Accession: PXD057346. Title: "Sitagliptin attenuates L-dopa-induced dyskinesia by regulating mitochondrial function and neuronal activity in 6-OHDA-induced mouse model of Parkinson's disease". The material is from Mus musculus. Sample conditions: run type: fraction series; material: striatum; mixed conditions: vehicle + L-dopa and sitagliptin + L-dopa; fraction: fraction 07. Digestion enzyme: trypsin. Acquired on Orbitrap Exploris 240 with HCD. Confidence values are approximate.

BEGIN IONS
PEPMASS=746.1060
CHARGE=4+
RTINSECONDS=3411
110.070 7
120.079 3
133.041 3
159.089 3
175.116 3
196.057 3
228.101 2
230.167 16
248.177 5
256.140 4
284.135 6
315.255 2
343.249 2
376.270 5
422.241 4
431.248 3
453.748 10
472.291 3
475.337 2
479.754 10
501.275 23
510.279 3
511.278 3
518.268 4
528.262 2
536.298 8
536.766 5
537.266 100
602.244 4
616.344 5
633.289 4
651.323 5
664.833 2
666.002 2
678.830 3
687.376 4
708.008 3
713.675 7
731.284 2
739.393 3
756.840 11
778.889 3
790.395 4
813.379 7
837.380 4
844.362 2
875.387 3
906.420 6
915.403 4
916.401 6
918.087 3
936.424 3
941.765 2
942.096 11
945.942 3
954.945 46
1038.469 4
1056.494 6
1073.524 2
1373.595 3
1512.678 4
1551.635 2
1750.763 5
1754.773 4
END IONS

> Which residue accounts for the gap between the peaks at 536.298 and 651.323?
Spacing 115.025 -> aspartate (D), residue mass 115.027.

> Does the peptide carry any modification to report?
Yes, it has a TMT 6/10/11-plex tag on the N-terminus, carbamidomethylation on C14, carbamidomethylation on C20 and a TMT 6/10/11-plex tag on K21.

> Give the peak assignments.
376.27 → y1
536.30 → y2
651.32 → y3
453.75 → y5^2
518.27 → y6^2
1512.68 → y10
756.84 → y10^2
813.38 → y11^2
906.42 → y12^2
954.95 → y13^2
837.38 → y19^3
343.25 → b1
472.29 → b2
616.34 → b4
687.38 → b5
422.24 → b6^2
479.75 → b7^2
1073.52 → b8
537.27 → b8^2
678.83 → b10^2
778.89 → b12^2
1038.47 → b16^2
790.40 → y4-17
945.94 → y13-18^2
1056.49 → b8-17
528.26 → b8-18^2
315.26 → a1
256.14 → internal-PW-28
284.14 → internal-PW
133.04 → immonium C(cam)
159.09 → immonium W
230.17 → intact tag

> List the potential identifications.
[TMT6plex]-LEGSARDDPWLSTC[Carbamidomethyl]EEVRDC[Carbamidomethyl]K[TMT6plex]
Certainty: near certain

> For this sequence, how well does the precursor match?
The calculated m/z comes out at 746.1179, for an error of -15.9 ppm.

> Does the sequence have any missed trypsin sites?
The enzyme failed to cut after R6 and R18, giving a count of 2.

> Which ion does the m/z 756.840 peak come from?
m/z 756.840 is identified as y10^2, representing the last 10 residues (STCEEVRDCK), charge 2+.